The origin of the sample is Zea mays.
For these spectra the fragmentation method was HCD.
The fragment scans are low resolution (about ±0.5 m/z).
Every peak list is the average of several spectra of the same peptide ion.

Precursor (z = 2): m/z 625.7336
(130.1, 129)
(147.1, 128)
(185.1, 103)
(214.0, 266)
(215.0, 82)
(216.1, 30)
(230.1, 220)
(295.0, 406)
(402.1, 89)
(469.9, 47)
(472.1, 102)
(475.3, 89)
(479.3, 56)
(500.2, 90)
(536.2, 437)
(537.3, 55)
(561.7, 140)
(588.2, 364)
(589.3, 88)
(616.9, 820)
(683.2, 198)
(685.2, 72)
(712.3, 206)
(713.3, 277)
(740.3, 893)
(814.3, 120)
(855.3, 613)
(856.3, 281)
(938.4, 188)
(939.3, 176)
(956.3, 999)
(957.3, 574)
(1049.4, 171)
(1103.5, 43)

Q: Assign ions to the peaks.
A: 295.0: b2, 469.9: y8-H2O²⁺, 536.2: y4, 537.3: y4 13C, 616.9: p-H2O²⁺, 683.2: y5, 740.3: y6, 855.3: y7, 856.3: y7 13C, 938.4: y8-H2O, 956.3: y8, 957.3: y8 13C, 1103.5: y9

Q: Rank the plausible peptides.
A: M(+15.99)M(+15.99)TDGFNSC(+57.02)R
Assignment confidence: 0.99

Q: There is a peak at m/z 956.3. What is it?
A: The peak at m/z 956.3 comes from y8, that is, the last 8 residues (TDGFNSCR), charge 1+.